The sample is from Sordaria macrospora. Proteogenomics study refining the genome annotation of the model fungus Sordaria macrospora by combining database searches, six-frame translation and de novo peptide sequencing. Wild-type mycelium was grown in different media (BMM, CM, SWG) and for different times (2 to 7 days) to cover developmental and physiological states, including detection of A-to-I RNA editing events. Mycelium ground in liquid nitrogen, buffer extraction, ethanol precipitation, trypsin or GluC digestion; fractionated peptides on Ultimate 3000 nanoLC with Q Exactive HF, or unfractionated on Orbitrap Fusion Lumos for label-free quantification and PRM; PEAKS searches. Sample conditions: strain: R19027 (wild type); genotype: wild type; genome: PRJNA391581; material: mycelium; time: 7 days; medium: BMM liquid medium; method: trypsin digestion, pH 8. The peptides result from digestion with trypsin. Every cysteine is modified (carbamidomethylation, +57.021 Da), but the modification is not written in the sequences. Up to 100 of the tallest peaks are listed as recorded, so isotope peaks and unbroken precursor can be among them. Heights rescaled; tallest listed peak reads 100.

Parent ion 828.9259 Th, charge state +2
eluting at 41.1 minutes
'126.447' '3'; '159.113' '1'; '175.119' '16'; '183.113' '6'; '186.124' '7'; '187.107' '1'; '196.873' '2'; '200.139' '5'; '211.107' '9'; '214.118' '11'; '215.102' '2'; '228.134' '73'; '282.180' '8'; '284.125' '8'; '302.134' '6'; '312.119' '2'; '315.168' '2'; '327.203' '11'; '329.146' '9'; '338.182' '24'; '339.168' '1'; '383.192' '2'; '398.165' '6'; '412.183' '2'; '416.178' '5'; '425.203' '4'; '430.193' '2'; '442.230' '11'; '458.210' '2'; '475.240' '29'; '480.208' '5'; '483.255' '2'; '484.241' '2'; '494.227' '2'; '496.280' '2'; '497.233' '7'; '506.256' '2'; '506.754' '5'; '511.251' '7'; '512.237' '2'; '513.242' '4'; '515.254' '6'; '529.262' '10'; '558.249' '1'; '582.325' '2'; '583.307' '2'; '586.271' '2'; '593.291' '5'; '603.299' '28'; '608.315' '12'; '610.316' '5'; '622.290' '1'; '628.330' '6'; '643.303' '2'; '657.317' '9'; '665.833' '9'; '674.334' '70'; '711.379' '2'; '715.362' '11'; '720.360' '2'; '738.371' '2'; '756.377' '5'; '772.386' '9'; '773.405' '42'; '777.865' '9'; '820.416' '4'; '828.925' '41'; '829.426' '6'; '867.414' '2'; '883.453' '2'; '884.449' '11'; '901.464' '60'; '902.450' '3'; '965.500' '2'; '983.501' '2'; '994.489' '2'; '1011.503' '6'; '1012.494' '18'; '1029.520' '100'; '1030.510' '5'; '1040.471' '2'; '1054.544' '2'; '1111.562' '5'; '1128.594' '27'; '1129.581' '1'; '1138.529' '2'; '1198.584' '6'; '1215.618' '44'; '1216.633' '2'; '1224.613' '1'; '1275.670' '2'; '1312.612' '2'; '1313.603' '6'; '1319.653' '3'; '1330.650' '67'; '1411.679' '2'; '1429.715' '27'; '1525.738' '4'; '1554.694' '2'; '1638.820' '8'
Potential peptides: {"INVDSVQQVAQHYR": 0.99}
Modified residues: none
Monoisotopic mass: 1655.8380 Da
Precursor mass error: -0.4 ppm
Matched intensity: 86%
Bonds covered: 13 of 13
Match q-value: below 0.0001
Protein's organism: Sordaria macrospora
Peak assignments: 159.113 int(SV-CO) | 175.119 y1 | 186.124 int(NV-CO) | 187.107 int(SV) | 200.139 a2 | 211.107 b2-NH3 | 214.118 int(NV) | 215.102 int(VD) | 228.134 b2 | 284.125 int(VDS-H2O) | 302.134 int(VDS) | 315.168 int(SVQ) | 327.203 b3 | 329.146 int(NVD) | 338.182 y2 | 416.178 int(NVDS) | 425.203 b4-NH3 | 430.193 int(DSVQ) | 442.230 b4 | 458.210 y3-NH3 | 475.240 y3 | 506.754 y8-NH3 2+ | 511.251 b5-H2O | 512.237 b5-NH3 | 529.262 b5 | 586.271 y4-NH3 | 603.299 y4 | 608.315 y10 2+ | 610.316 b6-H2O | 628.330 b6 | 657.317 y5-NH3 | 665.833 y11 2+ | 674.334 y5 | 715.362 y12 2+ | 738.371 b7-H2O | 772.386 y13 2+ | 773.405 y6 | 820.416 prec-NH3 2+ | 828.925 prec 2+ | 829.426 prec 2+ 13C | 867.414 b8-NH3 | 884.449 b8 | 901.464 y7 | 965.500 b9-H2O | 1012.494 y8-NH3 | 1029.520 y8 | 1054.544 b10 | 1111.562 y9-NH3 | 1128.594 y9 | 1198.584 y10-NH3 | 1215.618 y10 | 1330.650 y11 | 1429.715 y12 | 1525.738 y13-H2O